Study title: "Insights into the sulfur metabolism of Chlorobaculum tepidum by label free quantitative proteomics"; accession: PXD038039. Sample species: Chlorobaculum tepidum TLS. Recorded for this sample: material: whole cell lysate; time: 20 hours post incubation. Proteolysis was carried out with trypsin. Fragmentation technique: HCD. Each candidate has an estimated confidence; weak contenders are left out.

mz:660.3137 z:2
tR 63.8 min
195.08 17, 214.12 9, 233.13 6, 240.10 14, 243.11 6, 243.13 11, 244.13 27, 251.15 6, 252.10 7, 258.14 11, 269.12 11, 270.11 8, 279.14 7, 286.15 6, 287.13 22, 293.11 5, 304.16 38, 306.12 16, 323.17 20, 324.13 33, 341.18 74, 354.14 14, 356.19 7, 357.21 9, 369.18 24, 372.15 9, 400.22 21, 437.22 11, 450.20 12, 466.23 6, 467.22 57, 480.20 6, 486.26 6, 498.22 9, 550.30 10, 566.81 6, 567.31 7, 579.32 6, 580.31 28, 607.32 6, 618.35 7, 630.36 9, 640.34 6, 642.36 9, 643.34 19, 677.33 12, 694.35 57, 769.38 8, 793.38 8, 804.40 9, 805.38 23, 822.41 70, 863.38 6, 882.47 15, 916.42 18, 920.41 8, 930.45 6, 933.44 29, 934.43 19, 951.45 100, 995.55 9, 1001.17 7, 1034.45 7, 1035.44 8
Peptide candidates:
#1 (pyro)-ETGVEQNLYER, probability 75%
Matched peaks:
195.08 17 "b2-H2O", 214.12 9 "?", 233.13 6 "?", 240.10 14 "?", 243.11 6 "internal QN", 243.13 11 "?", 244.13 27 "?", 251.15 6 "?", 252.10 7 "b3-H2O", 258.14 11 "internal TGV", 269.12 11 "?", 270.11 8 "b3", 279.14 7 "?", 286.15 6 "y2-H2O", 287.13 22 "y2-NH3", 293.11 5 "internal YE", 304.16 38 "y2", 306.12 16 "?", 323.17 20 "?", 324.13 33 "?", 341.18 74 "a4", 354.14 14 "internal EQN-H2O", 356.19 7 "internal QNL", 357.21 9 "?", 369.18 24 "b4", 372.15 9 "internal EQN", 400.22 21 "?", 437.22 11 "?", 450.20 12 "y3-NH3", 466.23 6 "?", 467.22 57 "y3", 480.20 6 "b5-H2O", 486.26 6 "?", 498.22 9 "b5", 550.30 10 "?", 566.81 6 "?", 567.31 7 "?", 579.32 6 "?", 580.31 28 "y4", 607.32 6 "?", 618.35 7 "?", 630.36 9 "?", 640.34 6 "?", 642.36 9 "?", 643.34 19 "?", 677.33 12 "y5-NH3", 694.35 57 "y5", 769.38 8 "?", 793.38 8 "?", 804.40 9 "y6-H2O", 805.38 23 "y6-NH3", 822.41 70 "y6", 863.38 6 "?", 882.47 15 "?", 916.42 18 "?", 920.41 8 "?", 930.45 6 "?", 933.44 29 "y7-H2O", 934.43 19 "y7-NH3", 951.45 100 "y7", 995.55 9 "?", 1001.17 7 "?", 1034.45 7 "?", 1035.44 8 "?"